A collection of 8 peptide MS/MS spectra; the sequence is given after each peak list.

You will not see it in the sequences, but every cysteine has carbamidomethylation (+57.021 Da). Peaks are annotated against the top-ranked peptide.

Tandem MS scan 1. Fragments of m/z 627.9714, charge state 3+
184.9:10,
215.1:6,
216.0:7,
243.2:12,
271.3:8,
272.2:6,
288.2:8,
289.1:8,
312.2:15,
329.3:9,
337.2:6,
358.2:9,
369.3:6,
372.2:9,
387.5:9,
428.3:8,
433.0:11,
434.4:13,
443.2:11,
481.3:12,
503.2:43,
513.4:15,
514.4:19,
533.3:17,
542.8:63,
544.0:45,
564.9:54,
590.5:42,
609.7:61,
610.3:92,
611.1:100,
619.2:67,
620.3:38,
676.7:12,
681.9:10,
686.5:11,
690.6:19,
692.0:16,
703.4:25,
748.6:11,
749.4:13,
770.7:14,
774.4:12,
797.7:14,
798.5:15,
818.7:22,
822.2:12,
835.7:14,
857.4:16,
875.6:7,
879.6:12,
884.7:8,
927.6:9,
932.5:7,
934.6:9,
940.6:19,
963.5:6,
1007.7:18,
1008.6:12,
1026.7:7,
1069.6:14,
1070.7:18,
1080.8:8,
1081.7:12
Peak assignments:
ion	m/z
y6	703.4
y8	875.6
y13^2+	692.0
y14^2+	748.6
b3	288.2
b4	387.5
b10	1007.7
b12^2+	590.5
b16^2+	797.7
y2-H2O	271.3
b4-H2O	369.3
y4 or y9^2+	503.2
b14^2+ or b7-H2O	690.6
b10 isotope	1008.6
Suggested sequence: TGEVIAHVAEGDAEDVNR
Reliability: 0.90
Calculated mass: 1880.8864 Da
Precursor mass error: +3.2 ppm

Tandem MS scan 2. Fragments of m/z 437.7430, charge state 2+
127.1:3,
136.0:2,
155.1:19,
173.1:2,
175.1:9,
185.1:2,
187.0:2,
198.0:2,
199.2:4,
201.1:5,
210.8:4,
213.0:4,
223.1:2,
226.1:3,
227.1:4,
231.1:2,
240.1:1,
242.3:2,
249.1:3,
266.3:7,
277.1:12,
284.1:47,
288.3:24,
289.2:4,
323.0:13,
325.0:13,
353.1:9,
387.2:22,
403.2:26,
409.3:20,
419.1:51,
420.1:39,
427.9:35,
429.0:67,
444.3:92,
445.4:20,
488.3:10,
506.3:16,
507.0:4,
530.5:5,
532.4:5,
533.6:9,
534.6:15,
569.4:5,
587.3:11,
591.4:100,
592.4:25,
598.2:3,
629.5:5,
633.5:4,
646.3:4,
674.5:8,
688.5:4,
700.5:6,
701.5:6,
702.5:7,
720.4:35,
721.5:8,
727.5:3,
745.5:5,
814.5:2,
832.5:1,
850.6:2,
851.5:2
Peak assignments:
ion	m/z
y1	175.1
y2	288.3
y3	387.2
y4	444.3
y5	591.4
y6	720.4
y7^2+	409.3
b2	155.1
b3	284.1
b5	488.3
b6	587.3
y6-H2O	702.5
b6-H2O	569.4
a2	127.1
a4	403.2
parent-H2O^2+	429.0
y4 isotope	445.4
y5 isotope	592.4
y6 isotope	721.5
Suggested sequence: GPEFGVLR
Reliability: 0.99
Calculated mass: 873.4709 Da
Precursor mass error: +0.7 ppm

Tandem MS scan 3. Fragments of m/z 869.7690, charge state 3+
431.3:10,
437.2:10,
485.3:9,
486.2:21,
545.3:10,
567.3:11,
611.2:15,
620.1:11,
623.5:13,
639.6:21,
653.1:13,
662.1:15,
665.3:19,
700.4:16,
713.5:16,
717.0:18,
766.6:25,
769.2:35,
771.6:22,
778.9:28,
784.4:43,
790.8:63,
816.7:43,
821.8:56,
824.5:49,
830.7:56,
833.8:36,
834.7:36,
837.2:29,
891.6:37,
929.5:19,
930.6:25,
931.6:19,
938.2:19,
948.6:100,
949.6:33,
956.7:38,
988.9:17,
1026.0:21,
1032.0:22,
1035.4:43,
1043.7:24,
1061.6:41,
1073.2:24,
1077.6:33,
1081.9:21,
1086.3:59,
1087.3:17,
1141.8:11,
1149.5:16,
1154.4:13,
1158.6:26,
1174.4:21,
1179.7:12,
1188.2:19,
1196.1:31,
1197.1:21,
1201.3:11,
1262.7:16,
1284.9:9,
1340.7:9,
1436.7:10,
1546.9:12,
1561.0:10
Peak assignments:
ion	m/z
y5	545.3
y8	790.8
y9	891.6
y10	948.6
y11	1061.6
y19^2+	956.7
y20^3+	662.1
y21^2+	1035.4
y22^2+	1086.3
y24^2+	1196.1
b4	437.2
b15	1546.9
b16^2+	830.7
b19^2+	938.2
b20^2+	988.9
b21^2+	1032.0
y10-H2O	930.6
y11-H2O	1043.7
b16-H2O^2+	821.8
y16^2+ or y23^3+	778.9
y10 isotope	949.6
Suggested sequence: TDGYTSAAFHPDGLILGTGTSEAVVK
Reliability: 0.99
Calculated mass: 2606.2864 Da
Precursor mass error: -0.5 ppm

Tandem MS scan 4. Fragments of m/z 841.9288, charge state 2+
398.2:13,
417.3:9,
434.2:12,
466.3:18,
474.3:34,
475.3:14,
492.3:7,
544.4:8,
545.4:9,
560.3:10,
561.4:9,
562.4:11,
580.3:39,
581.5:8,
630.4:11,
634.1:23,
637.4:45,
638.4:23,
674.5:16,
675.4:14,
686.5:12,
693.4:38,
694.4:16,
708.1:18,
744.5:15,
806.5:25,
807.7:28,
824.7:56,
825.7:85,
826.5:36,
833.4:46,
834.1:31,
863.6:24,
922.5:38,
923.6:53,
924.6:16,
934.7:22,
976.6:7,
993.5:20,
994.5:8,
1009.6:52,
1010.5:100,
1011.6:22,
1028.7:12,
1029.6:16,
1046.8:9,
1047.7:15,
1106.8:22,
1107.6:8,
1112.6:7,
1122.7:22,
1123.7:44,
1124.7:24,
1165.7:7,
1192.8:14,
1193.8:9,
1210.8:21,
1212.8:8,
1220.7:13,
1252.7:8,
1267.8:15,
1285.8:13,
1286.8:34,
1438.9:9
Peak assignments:
ion	m/z
y4	417.3
y5	474.3
y6	637.4
y9	922.5
y10	1009.6
y11	1122.7
y12	1285.8
b4	398.2
b5	561.4
b6	674.5
b5-NH3	544.4
b7-NH3	744.5
b10-H2O	1028.7
b10-NH3	1029.6
parent-H2O^2+	833.4
y5 isotope	475.3
y6 isotope	638.4
Suggested sequence: VGLQYLSGDIYGGNAR
Reliability: 0.90
Calculated mass: 1681.8424 Da
Precursor mass error: +0.4 ppm

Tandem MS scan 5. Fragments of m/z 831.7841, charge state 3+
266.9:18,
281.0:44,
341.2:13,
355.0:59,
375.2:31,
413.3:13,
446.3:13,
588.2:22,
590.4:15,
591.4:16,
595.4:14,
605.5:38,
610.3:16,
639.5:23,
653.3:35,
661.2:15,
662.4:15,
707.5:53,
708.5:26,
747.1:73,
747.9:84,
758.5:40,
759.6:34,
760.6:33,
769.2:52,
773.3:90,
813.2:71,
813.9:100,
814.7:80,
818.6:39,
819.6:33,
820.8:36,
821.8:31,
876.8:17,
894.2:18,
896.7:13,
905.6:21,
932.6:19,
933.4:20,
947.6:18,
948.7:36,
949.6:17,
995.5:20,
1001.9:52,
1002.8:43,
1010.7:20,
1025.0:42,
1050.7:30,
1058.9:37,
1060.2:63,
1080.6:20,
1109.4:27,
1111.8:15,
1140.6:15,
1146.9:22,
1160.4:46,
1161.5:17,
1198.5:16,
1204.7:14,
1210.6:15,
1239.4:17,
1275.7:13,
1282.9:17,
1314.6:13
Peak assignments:
ion	m/z
y3	375.2
y4	446.3
y6	707.5
y8	948.7
y11^2+	610.3
y14^2+	820.8
y15^2+	876.8
y16^2+	905.6
b14^2+	773.3
b16^2+	894.2
b18^2+	1025.0
b19^2+	1060.2
b21^2+	1160.4
y16-H2O^2+	896.7
y6 isotope	708.5
y8 isotope	949.6
Suggested sequence: VQELVDGIKEYGLTLQNFASIR
Reliability: 0.90
Calculated mass: 2492.3275 Da
Precursor mass error: +1.2 ppm

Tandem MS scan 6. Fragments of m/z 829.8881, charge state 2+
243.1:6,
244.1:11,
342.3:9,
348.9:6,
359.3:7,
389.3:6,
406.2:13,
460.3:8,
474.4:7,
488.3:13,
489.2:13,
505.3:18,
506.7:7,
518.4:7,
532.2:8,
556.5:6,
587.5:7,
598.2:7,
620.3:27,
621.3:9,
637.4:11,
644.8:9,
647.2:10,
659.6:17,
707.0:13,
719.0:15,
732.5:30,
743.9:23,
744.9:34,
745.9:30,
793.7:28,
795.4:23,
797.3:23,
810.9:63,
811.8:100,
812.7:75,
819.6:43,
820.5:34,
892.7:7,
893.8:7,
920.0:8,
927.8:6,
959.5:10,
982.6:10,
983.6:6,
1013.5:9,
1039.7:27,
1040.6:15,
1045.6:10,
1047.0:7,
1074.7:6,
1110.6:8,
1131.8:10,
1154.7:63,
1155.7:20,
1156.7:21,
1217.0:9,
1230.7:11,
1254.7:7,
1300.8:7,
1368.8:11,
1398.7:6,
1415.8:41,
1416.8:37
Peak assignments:
ion	m/z
y3	359.3
y6	732.5
y7	819.6
y8	982.6
y9	1039.7
y10	1154.7
b4	406.2
b5	505.3
b12	1300.8
b13	1415.8
y3-NH3	342.3
b4-NH3	389.3
b5-NH3	488.3
b13-NH3	1398.7
y8 isotope	983.6
y9 isotope	1040.6
y10 isotope	1155.7
b13 isotope	1416.8
Suggested sequence: YGANVDGYSPIYDPK
Reliability: 0.99
Calculated mass: 1657.7624 Da
Precursor mass error: -0.5 ppm

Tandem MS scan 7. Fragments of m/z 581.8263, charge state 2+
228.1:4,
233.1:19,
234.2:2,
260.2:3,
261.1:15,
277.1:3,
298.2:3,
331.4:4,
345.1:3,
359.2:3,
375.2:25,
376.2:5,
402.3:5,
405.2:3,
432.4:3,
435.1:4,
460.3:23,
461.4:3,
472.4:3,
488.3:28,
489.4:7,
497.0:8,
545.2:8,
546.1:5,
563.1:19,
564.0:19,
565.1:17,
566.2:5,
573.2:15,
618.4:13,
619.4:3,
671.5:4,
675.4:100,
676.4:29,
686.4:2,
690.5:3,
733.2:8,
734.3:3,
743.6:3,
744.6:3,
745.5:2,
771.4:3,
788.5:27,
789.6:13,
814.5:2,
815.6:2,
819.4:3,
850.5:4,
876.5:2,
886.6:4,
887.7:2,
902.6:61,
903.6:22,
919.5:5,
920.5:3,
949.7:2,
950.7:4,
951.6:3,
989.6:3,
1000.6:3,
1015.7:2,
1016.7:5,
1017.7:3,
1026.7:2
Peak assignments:
ion	m/z
y2	260.2
y3	331.4
y4	402.3
y6	618.4
y7	675.4
y8	788.5
y9	902.6
y10	1015.7
b2	261.1
b3	375.2
b4	488.3
y8-NH3	771.4
b8-H2O	814.5
a2	233.1
a4	460.3
b3 isotope	376.2
b4 isotope	489.4
y6 isotope	619.4
y7 isotope	676.4
y8 isotope	789.6
Suggested sequence: FLNIGSEAALK
Reliability: 0.99
Calculated mass: 1161.6394 Da
Precursor mass error: -1.1 ppm

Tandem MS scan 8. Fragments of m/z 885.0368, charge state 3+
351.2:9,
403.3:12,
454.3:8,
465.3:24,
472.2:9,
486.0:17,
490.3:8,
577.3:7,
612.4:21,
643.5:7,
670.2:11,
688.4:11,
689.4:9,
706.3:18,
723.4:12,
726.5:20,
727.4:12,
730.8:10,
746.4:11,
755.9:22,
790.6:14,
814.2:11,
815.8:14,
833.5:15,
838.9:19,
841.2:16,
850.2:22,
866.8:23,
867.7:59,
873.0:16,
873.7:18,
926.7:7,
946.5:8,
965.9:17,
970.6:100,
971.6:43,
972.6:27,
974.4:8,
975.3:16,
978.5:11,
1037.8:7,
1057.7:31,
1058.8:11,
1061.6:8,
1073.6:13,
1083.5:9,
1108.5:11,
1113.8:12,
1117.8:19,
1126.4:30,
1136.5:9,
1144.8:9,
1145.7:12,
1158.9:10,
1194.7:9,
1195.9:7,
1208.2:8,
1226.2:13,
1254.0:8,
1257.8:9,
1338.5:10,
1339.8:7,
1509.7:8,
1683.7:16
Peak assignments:
ion	m/z
y3	351.2
y4	465.3
y5	612.4
y6	726.5
y7	873.7
y8	970.6
y8^2+	486.0
y9	1057.7
y10	1144.8
y14^2+	730.8
y19^2+	974.4
y22^2+	1126.4
b4	403.3
b5	490.3
b6	577.3
b7	706.3
b9	850.2
b10	978.5
b12	1194.7
b14	1338.5
b14^2+	670.2
b16	1509.7
b18	1683.7
b25^2+	1254.0
y21-H2O^2+	1073.6
b5-H2O	472.2
b7-H2O	688.4
b11-H2O	1061.6
b18-H2O^2+	833.5
b16-H2O^2+ or b8-NH3	746.4
y6 isotope	727.4
y8 isotope	971.6
y9 isotope	1058.8
Suggested sequence: DDATSSEGSQTDGSGNSSPFNFNFGK
Reliability: 0.99
Calculated mass: 2652.0848 Da
Precursor mass error: +1.4 ppm

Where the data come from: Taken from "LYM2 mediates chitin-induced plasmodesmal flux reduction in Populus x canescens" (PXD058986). This one is from Populus tremula x Populus alba. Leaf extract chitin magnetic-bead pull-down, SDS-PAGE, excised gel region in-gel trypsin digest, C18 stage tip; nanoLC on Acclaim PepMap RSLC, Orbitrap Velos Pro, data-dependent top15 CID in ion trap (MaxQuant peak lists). Proteins were digested with trypsin. Source instrument: LTQ Orbitrap Velos. Fragment m/z values are accurate only to about 0.5.